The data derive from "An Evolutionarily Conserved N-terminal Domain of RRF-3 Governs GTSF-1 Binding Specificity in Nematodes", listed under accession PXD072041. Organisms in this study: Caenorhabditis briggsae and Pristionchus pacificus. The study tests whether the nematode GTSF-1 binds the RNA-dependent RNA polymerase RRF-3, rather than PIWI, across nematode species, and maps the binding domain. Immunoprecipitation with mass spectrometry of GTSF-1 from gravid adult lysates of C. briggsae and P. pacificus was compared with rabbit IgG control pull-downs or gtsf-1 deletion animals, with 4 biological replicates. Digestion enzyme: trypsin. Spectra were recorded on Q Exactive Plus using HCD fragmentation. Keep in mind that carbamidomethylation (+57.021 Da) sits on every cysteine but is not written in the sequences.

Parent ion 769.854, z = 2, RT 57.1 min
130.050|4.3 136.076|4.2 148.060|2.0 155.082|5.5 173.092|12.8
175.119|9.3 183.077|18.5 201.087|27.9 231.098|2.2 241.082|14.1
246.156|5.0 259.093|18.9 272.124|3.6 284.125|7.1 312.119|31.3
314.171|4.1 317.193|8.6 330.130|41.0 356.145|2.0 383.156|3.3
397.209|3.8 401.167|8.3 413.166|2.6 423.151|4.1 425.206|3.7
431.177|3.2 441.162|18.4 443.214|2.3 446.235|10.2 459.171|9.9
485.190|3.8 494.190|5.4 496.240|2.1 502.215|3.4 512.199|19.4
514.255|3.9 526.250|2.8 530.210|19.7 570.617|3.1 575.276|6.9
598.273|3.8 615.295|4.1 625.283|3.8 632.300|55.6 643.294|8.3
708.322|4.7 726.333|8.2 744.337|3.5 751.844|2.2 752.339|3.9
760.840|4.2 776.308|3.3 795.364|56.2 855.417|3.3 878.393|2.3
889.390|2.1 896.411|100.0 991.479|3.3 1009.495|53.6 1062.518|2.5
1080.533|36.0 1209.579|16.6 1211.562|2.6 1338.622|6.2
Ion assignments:
175.119 y1
246.156 y2
317.193 y3
446.235 y4
575.276 y5
632.300 y6
795.364 y7
896.411 y8
1009.495 y9
1080.533 y10
1209.579 y11
1338.622 y12
201.087 b2
330.130 b3
459.171 b4
530.210 b5
643.294 b6
744.337 b7
878.393 y8-H2O
991.479 y9-H2O
1062.518 y10-H2O
183.077 b2-H2O
312.119 b3-H2O
441.162 b4-H2O
512.199 b5-H2O
625.283 b6-H2O
726.333 b7-H2O
889.390 b8-H2O
173.092 a2
431.177 a4
502.215 a5
615.295 a6
760.840 p-H2O 2+
231.098 internal EE-CO
241.082 internal EE-H2O
259.093 internal EE
272.124 internal EAA
314.171 internal EAL
401.167 internal AEEA
443.214 internal EEAL
136.076 Imm-Y
Interpretation: EAEEALTYGEEAAR [99%]
Modified residues: none
Molecular formula: C64H99N17O27
Matched intensity: 89%
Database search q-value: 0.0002
From protein: Lam-1 (WBGene00098403, A0A2A6CB13)
Residues: 1416-1429
Species: Pristionchus pacificus